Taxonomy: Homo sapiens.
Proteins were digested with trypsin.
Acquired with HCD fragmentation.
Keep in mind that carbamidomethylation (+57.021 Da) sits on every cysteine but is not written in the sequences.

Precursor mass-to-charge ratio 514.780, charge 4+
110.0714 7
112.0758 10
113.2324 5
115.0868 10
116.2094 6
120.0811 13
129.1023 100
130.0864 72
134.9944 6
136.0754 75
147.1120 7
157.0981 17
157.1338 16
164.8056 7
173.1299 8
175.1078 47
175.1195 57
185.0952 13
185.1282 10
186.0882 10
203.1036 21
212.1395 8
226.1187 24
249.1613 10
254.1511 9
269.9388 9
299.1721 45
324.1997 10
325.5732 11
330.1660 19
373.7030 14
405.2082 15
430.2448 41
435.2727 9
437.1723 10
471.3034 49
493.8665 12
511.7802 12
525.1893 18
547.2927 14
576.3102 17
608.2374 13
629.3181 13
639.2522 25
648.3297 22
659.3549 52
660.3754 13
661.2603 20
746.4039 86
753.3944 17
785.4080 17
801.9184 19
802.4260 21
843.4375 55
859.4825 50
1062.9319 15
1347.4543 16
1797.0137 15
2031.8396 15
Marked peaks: 175.1195 (y1); 471.3034 (y4); 746.4039 (y7); 373.7030 (y7^2+); 859.4825 (y8); 430.2448 (y8^2+); 511.7802 (y9^2+); 547.2927 (y10^2+); 648.3297 (y12^2+); 753.3944 (y14^2+); 801.9184 (y15^2+); 324.1997 (b6^2+); 435.2727 (b4-H2O); 136.0754 (immonium Y); 802.4260 (y15^2+ isotope)
Peptide: VKPQPPLSDAYLSGMPAKR as its M+1 isotope
Confidence: 0.85
Other possibilities: VKPQ(deam)PPLSDAYLSGMPAKR (0.05)
Calculated monoisotopic mass: 2054.0983 Da | Species: Homo sapiens | Measured neutral mass: 2055.091 Da (M+1 peak)